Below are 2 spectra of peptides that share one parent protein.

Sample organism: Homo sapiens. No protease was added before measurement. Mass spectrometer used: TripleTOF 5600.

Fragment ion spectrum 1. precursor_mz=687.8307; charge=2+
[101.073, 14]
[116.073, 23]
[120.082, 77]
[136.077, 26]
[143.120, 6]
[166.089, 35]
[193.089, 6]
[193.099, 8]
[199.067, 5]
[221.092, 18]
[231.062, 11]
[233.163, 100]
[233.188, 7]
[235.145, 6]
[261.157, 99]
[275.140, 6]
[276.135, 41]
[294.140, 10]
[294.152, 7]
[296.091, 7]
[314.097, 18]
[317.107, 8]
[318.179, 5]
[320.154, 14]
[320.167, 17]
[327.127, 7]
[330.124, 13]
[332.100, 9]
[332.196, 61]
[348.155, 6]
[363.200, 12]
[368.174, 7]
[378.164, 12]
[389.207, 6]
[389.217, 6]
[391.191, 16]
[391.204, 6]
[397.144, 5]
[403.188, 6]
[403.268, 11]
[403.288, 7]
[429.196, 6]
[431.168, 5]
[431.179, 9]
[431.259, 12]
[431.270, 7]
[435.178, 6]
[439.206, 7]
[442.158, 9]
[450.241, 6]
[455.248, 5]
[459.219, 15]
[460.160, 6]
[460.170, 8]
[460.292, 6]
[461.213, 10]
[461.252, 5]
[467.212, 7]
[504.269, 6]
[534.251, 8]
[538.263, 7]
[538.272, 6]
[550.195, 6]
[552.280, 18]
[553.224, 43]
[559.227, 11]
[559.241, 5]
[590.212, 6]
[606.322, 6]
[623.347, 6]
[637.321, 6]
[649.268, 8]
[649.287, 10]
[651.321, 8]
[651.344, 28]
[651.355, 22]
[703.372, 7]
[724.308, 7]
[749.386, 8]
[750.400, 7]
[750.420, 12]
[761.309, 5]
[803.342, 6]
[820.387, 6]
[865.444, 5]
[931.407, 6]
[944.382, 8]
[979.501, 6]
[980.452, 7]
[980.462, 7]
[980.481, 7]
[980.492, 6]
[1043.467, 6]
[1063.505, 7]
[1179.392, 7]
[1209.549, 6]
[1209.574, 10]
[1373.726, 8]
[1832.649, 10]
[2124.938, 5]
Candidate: FIAVGYVDDTQF
Estimated confidence: 0.99
What each peak is: F immonium = 120.082, Y immonium = 136.077, y1 = 166.089, GY internal = 221.092, DD internal = 231.062, a2 = 233.163, b2 = 261.157, y2-H2O = 276.135, y2 = 294.140, b3 = 332.196, y3-NH3 = 378.164, a4 = 403.268, VDDT internal = 431.179, b4 = 431.270, DDTQ internal = 460.170, b6 = 651.355, y6 = 724.308, b7 = 750.420, b8 = 865.444, y8 = 944.382, b9 = 980.481, y9 = 1043.467, b10-H2O = 1063.505, b11 = 1209.574

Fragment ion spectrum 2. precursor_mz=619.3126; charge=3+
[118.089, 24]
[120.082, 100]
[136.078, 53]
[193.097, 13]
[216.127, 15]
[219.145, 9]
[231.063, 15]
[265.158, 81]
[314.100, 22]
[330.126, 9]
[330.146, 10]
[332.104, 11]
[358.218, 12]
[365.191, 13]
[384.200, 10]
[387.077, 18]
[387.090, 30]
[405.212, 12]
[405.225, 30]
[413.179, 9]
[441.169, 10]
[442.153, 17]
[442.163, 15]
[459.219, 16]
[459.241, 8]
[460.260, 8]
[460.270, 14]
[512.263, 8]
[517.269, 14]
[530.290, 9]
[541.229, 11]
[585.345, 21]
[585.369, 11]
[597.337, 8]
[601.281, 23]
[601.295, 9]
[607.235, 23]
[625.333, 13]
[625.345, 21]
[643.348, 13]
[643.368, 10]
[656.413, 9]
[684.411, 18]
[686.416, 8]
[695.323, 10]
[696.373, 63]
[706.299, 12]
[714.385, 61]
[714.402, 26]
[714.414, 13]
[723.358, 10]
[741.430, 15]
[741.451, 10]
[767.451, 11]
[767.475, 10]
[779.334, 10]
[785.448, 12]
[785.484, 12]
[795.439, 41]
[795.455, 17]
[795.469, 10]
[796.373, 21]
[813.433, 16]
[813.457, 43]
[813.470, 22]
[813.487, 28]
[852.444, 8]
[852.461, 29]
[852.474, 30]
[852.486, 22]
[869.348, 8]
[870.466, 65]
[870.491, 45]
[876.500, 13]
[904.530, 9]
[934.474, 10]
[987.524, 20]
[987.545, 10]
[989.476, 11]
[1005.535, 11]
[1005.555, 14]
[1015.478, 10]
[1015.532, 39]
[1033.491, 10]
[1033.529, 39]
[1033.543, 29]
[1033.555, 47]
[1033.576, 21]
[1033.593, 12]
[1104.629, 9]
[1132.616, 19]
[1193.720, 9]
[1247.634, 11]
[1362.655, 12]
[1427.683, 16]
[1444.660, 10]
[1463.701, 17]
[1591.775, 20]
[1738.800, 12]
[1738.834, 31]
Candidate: EPRFIAVGYVDDTQFV
Estimated confidence: 0.99
What each peak is: F immonium = 120.082, Y immonium = 136.078, y2 = 265.158, VDD internal = 330.126, DDT internal = 332.104, b3-H2O = 365.191, b4-H2O = 512.263, b9++ = 517.269, PRFIA internal = 585.345, b5-H2O = 625.345, b5 = 643.348, PRFIAV internal = 684.411, b6-H2O = 696.373, y6-H2O = 706.299, b6 = 714.385, b13-H2O++ = 723.358, b7-H2O = 795.455, b14++ = 796.373, b7 = 813.457, b8-H2O = 852.474, b8 = 870.491, b9-H2O = 1015.532, b9 = 1033.543, b10 = 1132.616, b11 = 1247.634, b12 = 1362.655, b13 = 1463.701, b14 = 1591.775, b15 = 1738.834

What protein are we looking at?
HLA class I histocompatibility antigen, A alpha chain (HLA-A, P04439).

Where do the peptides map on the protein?
EPRFIAVGYVDDTQFV (43-58), FIAVGYVDDTQF (46-57).

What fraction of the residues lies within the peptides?
A total of 16 of 365 residues (4%).